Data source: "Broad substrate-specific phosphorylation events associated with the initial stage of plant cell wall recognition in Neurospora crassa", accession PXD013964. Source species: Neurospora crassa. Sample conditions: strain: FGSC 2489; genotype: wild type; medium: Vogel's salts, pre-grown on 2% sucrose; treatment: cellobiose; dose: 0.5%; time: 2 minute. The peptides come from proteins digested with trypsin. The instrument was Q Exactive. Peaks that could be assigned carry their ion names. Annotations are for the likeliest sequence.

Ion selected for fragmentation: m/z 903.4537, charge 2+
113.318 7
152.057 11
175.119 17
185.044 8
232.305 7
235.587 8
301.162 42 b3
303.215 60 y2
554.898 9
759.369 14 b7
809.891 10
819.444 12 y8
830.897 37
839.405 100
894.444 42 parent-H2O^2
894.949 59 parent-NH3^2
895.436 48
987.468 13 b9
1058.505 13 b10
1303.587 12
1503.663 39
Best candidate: GSRPSHHVEASGSVDRK
ID confidence: 0.90
Elemental formula: C73H120N28O26; Precursor mass error: -0.0 ppm; Backbone bonds with an ion: 5 of 16; Source protein: 40S ribosomal protein S19 (NCU07826, Q7SBD8); Position in protein: 87-103; Taxon: Neurospora crassa; Measured neutral mass: 1804.893 Da; Order not fixed by the main ion series: G1-R3, P4-H7, V8-E9, S11-D15, R16-K17